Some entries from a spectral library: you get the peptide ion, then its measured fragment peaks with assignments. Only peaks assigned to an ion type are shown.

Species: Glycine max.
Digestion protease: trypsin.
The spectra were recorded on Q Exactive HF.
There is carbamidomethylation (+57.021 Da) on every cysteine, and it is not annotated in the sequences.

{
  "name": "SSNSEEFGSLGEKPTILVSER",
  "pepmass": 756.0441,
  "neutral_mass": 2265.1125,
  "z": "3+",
  "peak_mz": [914.528, 1228.696, 175.119, 202.082, 603.345, 175.072, 185.163, 1042.627, 1485.831, 817.476, 743.416, 171.113, 376.143, 215.138, 391.196, 157.060, 213.159],
  "abundance": [1.00, 0.33, 0.31, 0.20, 0.20, 0.18, 0.11, 0.10, 0.09, 0.09, 0.09, 0.09, 0.08, 0.08, 0.07, 0.06, 0.06],
  "ann": ["y8+", "y11+", "y1+", "internal SN", "y5+", "b2+", "internal LV-CO", "y9+", "y14+", "y7+", "y14++", "internal LG", "b4+", "internal TI", "y3+", "b2-H2O+", "internal LV"]
}
Confidence: 0.99

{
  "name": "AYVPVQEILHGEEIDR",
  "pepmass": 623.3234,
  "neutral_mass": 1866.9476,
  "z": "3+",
  "peak_mz": [207.113, 235.107, 136.076, 718.337, 855.394, 169.133, 968.478, 454.229, 175.119, 325.186, 768.394, 197.128, 767.895, 227.176, 567.314, 512.267, 199.181, 1081.562, 1210.603, 258.109, 660.827, 670.334, 1338.656, 428.200, 669.838, 371.193, 532.276, 403.232, 228.134, 357.177, 334.177, 158.092, 251.150, 230.114, 353.183],
  "abundance": [1.00, 0.77, 0.54, 0.45, 0.42, 0.37, 0.33, 0.33, 0.24, 0.21, 0.19, 0.19, 0.18, 0.16, 0.13, 0.13, 0.13, 0.11, 0.10, 0.10, 0.09, 0.08, 0.08, 0.08, 0.08, 0.07, 0.07, 0.06, 0.06, 0.05, 0.05, 0.03, 0.03, 0.03, 0.03],
  "ann": ["a2+", "b2+", "immonium Y", "y6+", "y7+", "internal VP-CO", "y8+", "internal PVQE", "y1+", "internal PVQ", "y13++ 13C", "internal VP", "y13++", "internal IL", "internal PVQEI", "y13+++", "internal IL-CO", "y9+", "y10+", "internal QE", "y11-H2O++", "y11++ 13C", "y11+", "y7++", "y11++", "internal QEI", "y4+", "y3+", "internal VQ", "internal VQE", "b3+", "y1-NH3+", "internal LH", "internal QE-CO", "internal QEI-H2O"]
}
Confidence: 0.99